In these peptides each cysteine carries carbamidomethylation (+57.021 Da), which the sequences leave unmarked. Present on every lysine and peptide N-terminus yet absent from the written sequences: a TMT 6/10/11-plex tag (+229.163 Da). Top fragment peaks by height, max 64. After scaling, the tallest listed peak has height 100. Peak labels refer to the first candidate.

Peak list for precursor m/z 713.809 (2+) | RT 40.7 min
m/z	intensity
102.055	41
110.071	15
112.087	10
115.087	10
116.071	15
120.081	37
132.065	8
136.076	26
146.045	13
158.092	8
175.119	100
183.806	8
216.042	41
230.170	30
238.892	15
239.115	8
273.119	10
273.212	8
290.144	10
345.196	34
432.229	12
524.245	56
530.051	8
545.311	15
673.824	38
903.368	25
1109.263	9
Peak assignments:
imm. R-17 112.087
imm. F 120.081
imm. Y 136.076
y1-17 158.092
y1 175.119
imm. Y(ph) 216.042
cleaved tag 230.170
y2-17 273.119
y2 290.144
b1 345.196
b2 432.229
y4 524.245
b3 545.311
b5 903.368
ID: DSIY[Phospho]DSFDR, secure
Protein's organism: Homo sapiens
Precursor neutral mass: 1425.603 Da

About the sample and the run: The sample was prepared from Homo sapiens. Experimental condition: material: epithelial cells; health: HER2-positive breast cancer; extract: phosphotyrosine immunoprecipitation and IMAC phosphopeptide enrichment. Enzymatic digestion was performed using trypsin. Spectra were recorded on Q Exactive using HCD fragmentation.